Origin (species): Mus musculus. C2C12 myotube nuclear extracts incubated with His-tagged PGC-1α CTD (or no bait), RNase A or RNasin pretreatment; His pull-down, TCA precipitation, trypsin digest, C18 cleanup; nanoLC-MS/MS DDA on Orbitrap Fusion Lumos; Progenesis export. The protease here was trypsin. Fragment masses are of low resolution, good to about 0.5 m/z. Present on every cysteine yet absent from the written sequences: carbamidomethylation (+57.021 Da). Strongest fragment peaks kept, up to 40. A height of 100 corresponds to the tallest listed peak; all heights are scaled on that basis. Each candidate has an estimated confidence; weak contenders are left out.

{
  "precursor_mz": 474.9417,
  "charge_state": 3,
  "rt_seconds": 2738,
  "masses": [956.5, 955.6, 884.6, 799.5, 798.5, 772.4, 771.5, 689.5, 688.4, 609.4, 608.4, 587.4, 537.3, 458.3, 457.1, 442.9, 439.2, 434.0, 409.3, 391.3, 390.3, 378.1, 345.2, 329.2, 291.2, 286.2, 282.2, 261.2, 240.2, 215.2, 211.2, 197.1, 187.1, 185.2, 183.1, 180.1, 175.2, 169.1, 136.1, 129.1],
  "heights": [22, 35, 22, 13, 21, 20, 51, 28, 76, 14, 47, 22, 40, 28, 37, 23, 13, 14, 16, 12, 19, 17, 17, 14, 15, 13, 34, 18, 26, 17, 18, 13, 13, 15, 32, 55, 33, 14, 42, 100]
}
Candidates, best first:
1. EKPLALYAFSKR (confident, 99%)
Formula: C67H107N17O17 | Calculated mass: 1421.8031 Da | Precursor error: +0.1 ppm | Bonds covered: 7 of 11 | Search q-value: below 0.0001 | Residues whose order the peaks leave open: E1-L4, S10-K11
Assignments: 136.1 is immonium Y, 175.2 is y1+, 240.2 is b2-H2O+, 286.2 is y2-NH3+, 390.3 is y3+, 442.9 is y7++, 537.3 is y4+, 608.4 is y5+, 609.4 is y5+ isotope, 771.5 is y6+, 772.4 is y6+ isotope, 884.6 is y7+, 955.6 is y8+, 956.5 is y8+ isotope